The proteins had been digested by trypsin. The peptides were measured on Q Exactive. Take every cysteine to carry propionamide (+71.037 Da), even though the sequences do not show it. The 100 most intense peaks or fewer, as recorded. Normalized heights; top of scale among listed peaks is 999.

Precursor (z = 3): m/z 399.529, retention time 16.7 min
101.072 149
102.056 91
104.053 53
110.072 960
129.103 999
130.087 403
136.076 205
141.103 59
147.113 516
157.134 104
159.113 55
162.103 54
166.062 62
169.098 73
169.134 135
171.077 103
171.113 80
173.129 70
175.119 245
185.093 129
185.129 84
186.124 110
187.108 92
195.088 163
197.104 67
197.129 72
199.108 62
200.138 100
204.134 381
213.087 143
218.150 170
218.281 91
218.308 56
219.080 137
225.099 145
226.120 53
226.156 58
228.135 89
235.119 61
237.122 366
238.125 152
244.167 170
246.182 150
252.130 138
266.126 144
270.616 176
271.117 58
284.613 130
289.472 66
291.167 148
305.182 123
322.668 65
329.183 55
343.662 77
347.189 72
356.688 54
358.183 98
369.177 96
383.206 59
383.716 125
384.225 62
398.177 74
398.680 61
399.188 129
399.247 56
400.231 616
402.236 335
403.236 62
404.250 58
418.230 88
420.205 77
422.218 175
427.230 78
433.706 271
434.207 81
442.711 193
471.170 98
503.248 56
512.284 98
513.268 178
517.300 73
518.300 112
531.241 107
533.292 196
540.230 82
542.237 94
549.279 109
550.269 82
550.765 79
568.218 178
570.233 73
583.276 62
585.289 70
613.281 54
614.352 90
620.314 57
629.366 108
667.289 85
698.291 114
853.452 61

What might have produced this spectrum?
  PDMSHVQPTGK, probability 0.99

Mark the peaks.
[(147.113, "y(1)"), (204.134, "y(2)"), (305.182, "y(3)"), (402.236, "y(4)"), (629.366, "y(6)"), (383.716, "y(7)^2"), (853.452, "y(8)"), (427.230, "y(8)^2"), (550.269, "y(10)^2"), (213.087, "b(2)"), (568.218, "b(5)"), (284.613, "b(5)^2"), (667.289, "b(6)"), (129.103, "y(1)-H2O"), (130.087, "y(1)-NH3"), (186.124, "y(2)-H2O"), (187.108, "y(2)-NH3"), (384.225, "y(4)-H2O"), (512.284, "y(5)-H2O"), (513.268, "y(5)-NH3"), (418.230, "y(8)-H2O^2"), (185.093, "a(2)"), (471.170, "internal-DMSH"), (101.072, "imm. Q"), (104.053, "imm. M"), (110.072, "imm. H"), (403.236, "y(4)+i")]

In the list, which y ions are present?
y1, y2, y3, y4, y6, y7, y8 and y10.